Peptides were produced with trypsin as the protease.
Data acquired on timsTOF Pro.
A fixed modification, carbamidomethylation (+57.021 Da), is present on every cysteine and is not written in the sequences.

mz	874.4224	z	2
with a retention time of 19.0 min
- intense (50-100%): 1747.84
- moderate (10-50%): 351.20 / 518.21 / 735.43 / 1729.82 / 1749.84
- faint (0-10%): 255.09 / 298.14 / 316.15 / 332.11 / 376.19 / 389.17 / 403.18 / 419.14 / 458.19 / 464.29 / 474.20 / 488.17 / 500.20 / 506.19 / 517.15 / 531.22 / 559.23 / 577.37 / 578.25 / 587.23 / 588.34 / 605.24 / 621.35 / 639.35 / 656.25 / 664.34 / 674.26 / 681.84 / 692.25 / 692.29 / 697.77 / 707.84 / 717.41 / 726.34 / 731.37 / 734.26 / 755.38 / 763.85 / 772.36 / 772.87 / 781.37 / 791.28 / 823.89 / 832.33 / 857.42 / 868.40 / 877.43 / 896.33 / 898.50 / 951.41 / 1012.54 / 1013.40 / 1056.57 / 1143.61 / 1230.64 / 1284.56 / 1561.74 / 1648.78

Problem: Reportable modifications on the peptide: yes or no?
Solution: No reportable modification.

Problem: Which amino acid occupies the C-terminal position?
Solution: Lysine [K].

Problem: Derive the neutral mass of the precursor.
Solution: Result 1746.830 Da; calc: (m/z − 1.00728) × 2.

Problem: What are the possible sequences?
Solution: VSESDSSGTYSALIGFK
Confidence in the match: 99%

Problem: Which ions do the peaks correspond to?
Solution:
b3-18 298.14
b3 316.15
int(ESD) 332.11
y3 351.20
b4 403.18
int(SESD) 419.14
y4 464.29
b5-18 500.20
b5 518.21
y5 577.37
b6-18 587.23
b6 605.24
y13-18^2 664.34
b7-18 674.26
b7 692.29
y14-18^2 707.84
y7 735.43
y15-18^2 772.36
y15-17^2 772.87
y15^2 781.37
b9-18 832.33
y8 898.50
b10 1013.40
y10 1056.57
y11 1143.61
y12 1230.64
b13 1284.56
y15 1561.74
y16 1648.78
prec 1747.84

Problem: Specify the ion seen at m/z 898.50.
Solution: m/z 898.50 is identified as y8, representing the last 8 residues (YSALIGFK), charge 1+.